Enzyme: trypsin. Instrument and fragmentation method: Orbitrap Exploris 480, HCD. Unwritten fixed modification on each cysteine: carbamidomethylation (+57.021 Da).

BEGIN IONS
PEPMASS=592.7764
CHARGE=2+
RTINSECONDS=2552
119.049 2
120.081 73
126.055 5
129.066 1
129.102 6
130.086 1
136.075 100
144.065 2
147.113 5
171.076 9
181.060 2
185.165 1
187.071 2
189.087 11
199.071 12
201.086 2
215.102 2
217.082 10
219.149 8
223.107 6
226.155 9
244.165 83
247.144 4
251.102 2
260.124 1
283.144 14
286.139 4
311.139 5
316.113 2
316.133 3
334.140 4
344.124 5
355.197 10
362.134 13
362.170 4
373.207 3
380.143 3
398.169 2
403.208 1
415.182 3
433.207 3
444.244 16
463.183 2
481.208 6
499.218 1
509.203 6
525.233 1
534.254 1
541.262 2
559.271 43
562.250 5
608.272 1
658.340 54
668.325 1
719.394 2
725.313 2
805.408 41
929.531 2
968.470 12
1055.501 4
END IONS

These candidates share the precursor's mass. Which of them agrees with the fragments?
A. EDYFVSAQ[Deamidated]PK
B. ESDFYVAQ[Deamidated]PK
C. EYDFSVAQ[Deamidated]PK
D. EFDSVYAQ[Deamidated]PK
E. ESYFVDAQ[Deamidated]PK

The answer is E, ESYFVDAQ[Deamidated]PK.

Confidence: confident, 99%
Peaks accounted for: {"136.08": "imm(Y)", "244.17": "y2", "120.08": "imm(F)", "658.34": "y6", "559.27": "y5", "805.41": "y7", "444.24": "y4", "283.14": "internal-YF-CO", "362.13": "b3-H2O", "199.07": "b2-H2O", "968.47": "y8", "189.09": "a2", "217.08": "b2", "355.20": "y3-H2O", "226.16": "y2-H2O", "219.15": "internal-FV-CO", "509.20": "b4-H2O", "223.11": "internal-SY-CO", "129.10": "y1-H2O", "311.14": "internal-YF", "147.11": "y1", "362.17": "internal-FVD", "1055.50": "y9", "286.14": "internal-VDA", "247.14": "internal-FV", "373.21": "y3", "380.14": "b3", "415.18": "internal-VDAQ[Deamidated]", "433.21": "internal-FVDA", "251.10": "internal-SY", "316.11": "internal-DAQ[Deamidated]", "398.17": "internal-SYF", "201.09": "internal-AQ[Deamidated]", "187.07": "internal-DA", "215.10": "internal-VD", "541.26": "y5-H2O", "403.21": "y7++", "130.09": "y1-NH3", "525.23": "internal-YFVD", "608.27": "b5-H2O"}